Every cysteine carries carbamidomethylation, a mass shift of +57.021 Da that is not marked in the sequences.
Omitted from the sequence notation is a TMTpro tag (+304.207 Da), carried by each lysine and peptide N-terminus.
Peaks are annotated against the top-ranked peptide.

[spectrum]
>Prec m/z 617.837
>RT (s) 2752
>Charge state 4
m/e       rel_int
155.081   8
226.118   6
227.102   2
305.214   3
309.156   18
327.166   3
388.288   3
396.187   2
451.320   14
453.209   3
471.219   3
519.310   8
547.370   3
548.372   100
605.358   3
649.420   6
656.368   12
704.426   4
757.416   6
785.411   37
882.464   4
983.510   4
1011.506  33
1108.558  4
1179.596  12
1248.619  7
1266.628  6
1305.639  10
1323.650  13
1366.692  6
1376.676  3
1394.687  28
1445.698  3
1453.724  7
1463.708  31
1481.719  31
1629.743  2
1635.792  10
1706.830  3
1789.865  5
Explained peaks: 451.32 is y(1), 548.37 is y(2), 519.31 is b(2), 656.37 is b(3), 785.41 is b(4), 882.46 is b(5), 1011.51 is b(6), 1108.56 is b(7), 1179.60 is b(8), 1266.63 is b(9), 1323.65 is b(10), 1394.69 is b(11), 1481.72 is b(12), 1635.79 is b(14), 1706.83 is b(15), 1248.62 is b(9)-H2O, 1305.64 is b(10)-H2O, 1376.68 is b(11)-H2O, 1463.71 is b(12)-H2O, 1789.87 is b(16)-H2O, 757.42 is a(4), 983.51 is a(6), 1366.69 is a(11), 1453.72 is a(12), 155.08 is internal PG, 226.12 is internal PGA, 227.10 is internal EP, 327.17 is internal PGAT, 471.22 is internal PASGAS, 305.21 is intact tag
Top candidate: VN(deam)HEPEPASGASPGATIPK
Reliability: 95%
Modified residues: deamidation on N2 | Calculated monoisotopic mass: 2467.3204 Da | Matched intensity: 90% | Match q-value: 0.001 | Protein's organism: Rattus norvegicus

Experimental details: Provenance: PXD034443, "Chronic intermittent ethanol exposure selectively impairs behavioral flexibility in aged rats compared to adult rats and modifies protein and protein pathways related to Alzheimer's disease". Species: Rattus norvegicus. The protein sample was treated with trypsin for digestion. The data come from Q Exactive HF.